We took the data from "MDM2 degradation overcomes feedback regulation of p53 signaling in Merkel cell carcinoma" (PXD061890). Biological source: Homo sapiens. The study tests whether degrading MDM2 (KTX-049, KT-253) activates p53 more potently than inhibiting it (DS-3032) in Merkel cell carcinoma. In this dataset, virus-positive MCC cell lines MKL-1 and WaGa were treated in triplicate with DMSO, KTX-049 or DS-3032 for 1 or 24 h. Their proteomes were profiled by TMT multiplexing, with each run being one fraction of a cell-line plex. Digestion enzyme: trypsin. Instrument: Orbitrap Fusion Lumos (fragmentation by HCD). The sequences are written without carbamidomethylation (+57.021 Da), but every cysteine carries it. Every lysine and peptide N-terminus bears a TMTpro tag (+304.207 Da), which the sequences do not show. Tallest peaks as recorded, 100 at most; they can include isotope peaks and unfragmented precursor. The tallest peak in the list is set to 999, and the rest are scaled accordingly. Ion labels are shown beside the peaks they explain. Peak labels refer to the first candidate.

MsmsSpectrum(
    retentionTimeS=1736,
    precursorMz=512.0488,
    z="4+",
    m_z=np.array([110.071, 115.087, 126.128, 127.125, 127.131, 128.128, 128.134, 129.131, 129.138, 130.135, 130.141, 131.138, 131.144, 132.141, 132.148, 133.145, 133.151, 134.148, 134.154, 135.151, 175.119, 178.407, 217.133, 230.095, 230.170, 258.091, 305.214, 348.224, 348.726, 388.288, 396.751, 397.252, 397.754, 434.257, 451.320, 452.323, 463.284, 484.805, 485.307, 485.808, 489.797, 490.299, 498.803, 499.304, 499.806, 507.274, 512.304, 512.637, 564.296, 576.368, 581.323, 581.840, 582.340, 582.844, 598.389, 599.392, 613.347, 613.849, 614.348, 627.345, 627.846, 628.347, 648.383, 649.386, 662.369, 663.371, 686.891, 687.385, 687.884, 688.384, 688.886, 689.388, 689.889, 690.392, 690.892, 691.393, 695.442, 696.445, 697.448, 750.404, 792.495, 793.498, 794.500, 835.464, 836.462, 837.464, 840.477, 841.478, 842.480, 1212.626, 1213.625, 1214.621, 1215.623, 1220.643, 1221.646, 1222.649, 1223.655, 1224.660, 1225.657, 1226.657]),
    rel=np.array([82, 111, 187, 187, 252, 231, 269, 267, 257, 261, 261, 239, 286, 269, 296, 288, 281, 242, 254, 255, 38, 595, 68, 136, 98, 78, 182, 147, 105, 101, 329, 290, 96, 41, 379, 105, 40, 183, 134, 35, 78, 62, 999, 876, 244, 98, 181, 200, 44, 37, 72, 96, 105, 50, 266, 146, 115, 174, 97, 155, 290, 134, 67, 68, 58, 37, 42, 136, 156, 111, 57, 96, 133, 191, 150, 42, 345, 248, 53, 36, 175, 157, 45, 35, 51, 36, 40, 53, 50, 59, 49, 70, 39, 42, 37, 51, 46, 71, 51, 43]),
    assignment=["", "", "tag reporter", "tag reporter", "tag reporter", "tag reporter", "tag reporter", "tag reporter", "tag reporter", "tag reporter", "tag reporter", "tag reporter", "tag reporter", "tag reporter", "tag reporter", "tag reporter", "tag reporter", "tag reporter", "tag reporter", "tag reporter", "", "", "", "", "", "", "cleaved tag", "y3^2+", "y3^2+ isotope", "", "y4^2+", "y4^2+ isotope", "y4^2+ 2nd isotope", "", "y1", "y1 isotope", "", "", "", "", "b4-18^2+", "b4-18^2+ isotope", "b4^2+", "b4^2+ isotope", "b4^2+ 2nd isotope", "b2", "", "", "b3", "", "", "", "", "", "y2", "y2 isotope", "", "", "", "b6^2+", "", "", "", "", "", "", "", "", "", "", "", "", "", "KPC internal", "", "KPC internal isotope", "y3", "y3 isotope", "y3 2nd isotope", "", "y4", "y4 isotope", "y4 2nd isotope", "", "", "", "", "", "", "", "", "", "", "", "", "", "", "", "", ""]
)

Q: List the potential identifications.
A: {"SDGKPCPPFK": 0.99}

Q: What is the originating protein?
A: Replication factor C subunit 4 (RFC4, P35249), residues 136 to 145.

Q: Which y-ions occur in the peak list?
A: y1, y2, y3 and y4.